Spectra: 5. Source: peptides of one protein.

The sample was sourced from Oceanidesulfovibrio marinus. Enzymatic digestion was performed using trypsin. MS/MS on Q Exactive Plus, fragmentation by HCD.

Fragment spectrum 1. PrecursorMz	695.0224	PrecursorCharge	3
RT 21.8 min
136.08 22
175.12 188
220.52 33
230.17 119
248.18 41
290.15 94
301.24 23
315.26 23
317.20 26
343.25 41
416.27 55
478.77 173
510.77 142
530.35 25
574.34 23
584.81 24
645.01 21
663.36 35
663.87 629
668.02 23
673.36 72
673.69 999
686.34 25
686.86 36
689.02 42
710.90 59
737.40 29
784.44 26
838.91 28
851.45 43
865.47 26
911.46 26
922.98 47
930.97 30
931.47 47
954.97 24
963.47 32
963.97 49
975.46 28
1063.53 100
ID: [+229.1629]-ISSGYNPDK[+229.1629]PM[+15.9949]EDR (confidence 0.98)
Identified fragments:
parent-CH4SO^3 673.69
y1 175.12
y6-CH4SO^2 478.77
y6^2 510.77
tag ion 230.17
b8 1063.53
y2 290.15
b9^2 710.90
b7-NH3 931.47
b6 851.45
parent-H2O^3 689.02
b1 343.25
b5 737.40
b13^2 954.97
b4 574.34
a1 315.26
imm. Y 136.08

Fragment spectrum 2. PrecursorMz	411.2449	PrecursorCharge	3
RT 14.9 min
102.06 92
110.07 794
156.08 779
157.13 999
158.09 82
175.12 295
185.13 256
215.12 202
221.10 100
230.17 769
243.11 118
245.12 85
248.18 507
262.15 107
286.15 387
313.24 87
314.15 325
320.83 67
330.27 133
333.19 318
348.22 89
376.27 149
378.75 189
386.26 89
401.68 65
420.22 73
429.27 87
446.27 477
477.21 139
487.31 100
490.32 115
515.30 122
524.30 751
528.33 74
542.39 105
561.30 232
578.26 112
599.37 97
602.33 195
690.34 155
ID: ALK[+229.1629]EDLASR (confidence 0.99)
Identified fragments:
a2 157.13
tag ion 230.17
y7^2 524.30
y4 446.27
y3 333.19
y1 175.12
b2 185.13
y5 561.30
internal K[+229.1629]ED 602.33
y6 690.34
y7-H2O^2 515.30
y2 262.15
b3 542.39
internal K[+229.1629]E 487.31
imm. E 102.06
y2-NH3 245.12
y1-NH3 158.09

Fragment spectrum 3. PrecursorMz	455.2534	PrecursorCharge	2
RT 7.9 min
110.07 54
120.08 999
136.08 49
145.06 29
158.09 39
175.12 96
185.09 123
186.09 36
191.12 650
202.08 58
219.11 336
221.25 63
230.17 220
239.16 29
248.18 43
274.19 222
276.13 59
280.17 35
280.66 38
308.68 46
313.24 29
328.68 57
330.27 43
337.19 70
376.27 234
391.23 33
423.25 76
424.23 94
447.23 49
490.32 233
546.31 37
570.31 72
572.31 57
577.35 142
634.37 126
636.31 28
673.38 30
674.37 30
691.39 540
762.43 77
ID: FAGGSNK[+229.1629] (confidence 0.99)
Identified fragments:
imm. F 120.08
a2 191.12
y5 691.39
b2 219.11
y1 376.27
y2 490.32
tag ion 230.17
y3 577.35
y4 634.37
y6 762.43
y5-H2O^2 337.19
b3 276.13
internal SN 202.08
y4-H2O^2 308.68
internal AGG 186.09
y5-NH3 674.37
y5-H2O 673.38
internal GS 145.06

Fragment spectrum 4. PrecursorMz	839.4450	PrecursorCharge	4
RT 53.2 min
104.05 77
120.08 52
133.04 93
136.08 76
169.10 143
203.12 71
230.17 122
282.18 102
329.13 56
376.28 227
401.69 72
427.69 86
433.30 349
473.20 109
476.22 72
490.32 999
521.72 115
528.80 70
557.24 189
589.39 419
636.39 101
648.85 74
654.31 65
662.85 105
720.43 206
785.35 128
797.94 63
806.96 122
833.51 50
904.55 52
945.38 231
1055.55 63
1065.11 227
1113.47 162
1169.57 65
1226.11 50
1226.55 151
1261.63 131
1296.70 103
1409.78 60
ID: [+229.1629]-C[+57.0215]YTMC[+57.0215]PALPLADK[+229.1629]EGDGIAIMVGGK[+229.1629] (confidence 0.99)
Identified fragments:
y3 490.32
y4 589.39
y2 433.30
b5 945.38
y17^2 1065.11
y1 376.28
y5 720.43
b7 1113.47
b8 1226.55
internal PA 169.10
b19^2 1261.63
b4 785.35
tag ion 230.17
internal PAL 282.18
imm. C(cam) 133.04
imm. M 104.05
imm. Y 136.08
b17^2 1169.57
b3 654.31
internal C[+57.0215]PA 329.13
y7 904.55
y6 833.51
b18^2 1226.11

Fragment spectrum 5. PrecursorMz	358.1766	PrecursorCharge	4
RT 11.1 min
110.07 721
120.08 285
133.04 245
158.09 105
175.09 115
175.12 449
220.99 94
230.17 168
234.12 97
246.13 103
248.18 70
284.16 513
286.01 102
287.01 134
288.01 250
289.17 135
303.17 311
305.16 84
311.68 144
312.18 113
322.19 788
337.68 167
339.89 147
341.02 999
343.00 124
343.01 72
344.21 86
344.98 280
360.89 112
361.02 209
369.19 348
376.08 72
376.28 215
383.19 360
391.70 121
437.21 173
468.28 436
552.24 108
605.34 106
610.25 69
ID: [+229.1629]-THHC[+57.0215]IDDFR (confidence 0.99)
Identified fragments:
y2 322.19
imm. H 110.07
y1 175.12
b2 468.28
b4^2 383.19
b3^2 303.17
imm. F 120.08
imm. C(cam) 133.04
y3 437.21
tag ion 230.17
y4 552.24
b3 605.34
y1-NH3 158.09
y2-NH3 305.16

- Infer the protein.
  Dissimilatory-type sulfite reductase subunit beta (dsrB, A0A6P1ZKV4).

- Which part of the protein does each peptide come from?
  ISSGYNPDKPMEDR (4-17), ALKEDLASR (113-121), FAGGSNK (123-129), CYTMCPALPLADKEGDGIAIMVGGK (264-288), THHCIDDFR (358-366).

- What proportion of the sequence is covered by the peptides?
  64 of 386 residues (17%).